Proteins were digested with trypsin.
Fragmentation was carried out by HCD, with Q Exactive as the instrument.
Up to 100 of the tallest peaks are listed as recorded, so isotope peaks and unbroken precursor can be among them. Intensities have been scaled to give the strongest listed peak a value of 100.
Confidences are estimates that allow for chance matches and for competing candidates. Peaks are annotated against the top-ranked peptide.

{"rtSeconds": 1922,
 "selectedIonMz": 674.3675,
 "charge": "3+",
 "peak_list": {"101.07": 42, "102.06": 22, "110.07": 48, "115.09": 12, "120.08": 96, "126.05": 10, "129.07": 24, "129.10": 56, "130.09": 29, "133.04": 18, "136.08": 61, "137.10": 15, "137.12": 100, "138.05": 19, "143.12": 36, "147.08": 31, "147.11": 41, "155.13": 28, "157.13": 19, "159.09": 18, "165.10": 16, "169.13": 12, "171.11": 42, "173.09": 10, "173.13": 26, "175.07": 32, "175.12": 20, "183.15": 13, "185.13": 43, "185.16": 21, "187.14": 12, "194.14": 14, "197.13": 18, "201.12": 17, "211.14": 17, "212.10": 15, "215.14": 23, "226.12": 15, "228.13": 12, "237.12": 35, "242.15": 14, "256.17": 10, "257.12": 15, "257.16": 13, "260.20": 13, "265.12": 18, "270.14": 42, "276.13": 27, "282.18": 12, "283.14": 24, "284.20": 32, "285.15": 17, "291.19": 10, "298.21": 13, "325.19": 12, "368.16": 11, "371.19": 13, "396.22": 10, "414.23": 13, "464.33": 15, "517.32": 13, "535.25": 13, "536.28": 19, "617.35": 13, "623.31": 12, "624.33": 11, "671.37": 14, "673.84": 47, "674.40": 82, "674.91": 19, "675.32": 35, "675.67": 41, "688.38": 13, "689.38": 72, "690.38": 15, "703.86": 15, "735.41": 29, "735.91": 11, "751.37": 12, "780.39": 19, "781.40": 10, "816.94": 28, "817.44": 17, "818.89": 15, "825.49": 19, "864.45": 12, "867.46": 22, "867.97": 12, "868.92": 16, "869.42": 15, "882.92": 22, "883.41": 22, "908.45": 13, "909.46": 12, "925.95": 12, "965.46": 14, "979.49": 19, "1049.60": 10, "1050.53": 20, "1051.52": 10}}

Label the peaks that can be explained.
155.13 y1, 689.38 y6, 825.49 y7, 735.41 y12(2+), 816.94 y13(2+), 867.46 y14(2+), 175.07 b2, 137.12 y1-H2O, 671.37 y6-H2O, 1049.60 y9-NH3, 270.14 b3-H2O, 371.19 b4-H2O, 147.08 a2, 291.19 internal K(+8)PG, 101.07 imm Q, 102.06 imm E, 120.08 imm F, 136.08 imm Y, 690.38 y6 isotope, 735.91 y12(2+) isotope, 817.44 y13(2+) isotope, 867.97 y14(2+) isotope

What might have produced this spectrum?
{"SSLTYFQQQLK(+8)PGK(+8)EDK(+8)": "good, 90%"}

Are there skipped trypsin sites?
No, none.